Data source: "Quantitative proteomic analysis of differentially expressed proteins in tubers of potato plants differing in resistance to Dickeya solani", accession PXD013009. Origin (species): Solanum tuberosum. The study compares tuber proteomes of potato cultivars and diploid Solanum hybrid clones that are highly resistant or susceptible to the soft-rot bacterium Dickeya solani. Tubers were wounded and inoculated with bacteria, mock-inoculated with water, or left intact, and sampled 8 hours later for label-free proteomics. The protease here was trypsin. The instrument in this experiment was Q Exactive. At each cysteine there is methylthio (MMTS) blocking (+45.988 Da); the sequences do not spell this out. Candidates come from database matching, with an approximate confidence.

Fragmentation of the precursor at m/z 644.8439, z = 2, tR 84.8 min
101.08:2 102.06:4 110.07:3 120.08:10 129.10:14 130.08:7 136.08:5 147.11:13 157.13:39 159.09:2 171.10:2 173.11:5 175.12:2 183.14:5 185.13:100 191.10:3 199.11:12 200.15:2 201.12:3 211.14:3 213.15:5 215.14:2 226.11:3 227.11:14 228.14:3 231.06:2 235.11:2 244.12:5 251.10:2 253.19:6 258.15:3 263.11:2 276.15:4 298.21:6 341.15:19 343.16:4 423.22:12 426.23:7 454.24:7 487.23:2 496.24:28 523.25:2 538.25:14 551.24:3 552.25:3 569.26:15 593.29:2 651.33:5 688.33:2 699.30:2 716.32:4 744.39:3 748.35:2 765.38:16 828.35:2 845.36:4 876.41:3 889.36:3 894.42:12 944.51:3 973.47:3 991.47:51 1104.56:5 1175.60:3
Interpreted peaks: 120.08 (immonium F), 129.10 (y1-H2O), 147.11 (y1), 157.13 (a2), 258.15 (y2-H2O), 276.15 (y2), 341.15 (internal PEN), 423.22 (y3), 487.23 (y8-H2O²⁺), 496.24 (y8²⁺), 538.25 (y4), 569.26 (internal PENID), 651.33 (y5), 716.32 (internal PENIDF), 748.35 (y6-NH3), 765.38 (y6), 876.41 (y7-H2O), 894.42 (y7), 973.47 (y8-H2O), 991.47 (y8), 1104.56 (y9), 1175.60 (y10)
Peptide call: IALPENIDFEK
Est. probability: 99%
PTMs: none
Formula: C59H93N13O19
Precursor error: +1.7 ppm
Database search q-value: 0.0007
Precursor neutral mass: 1287.673 Da
Order not shown by the fragments: none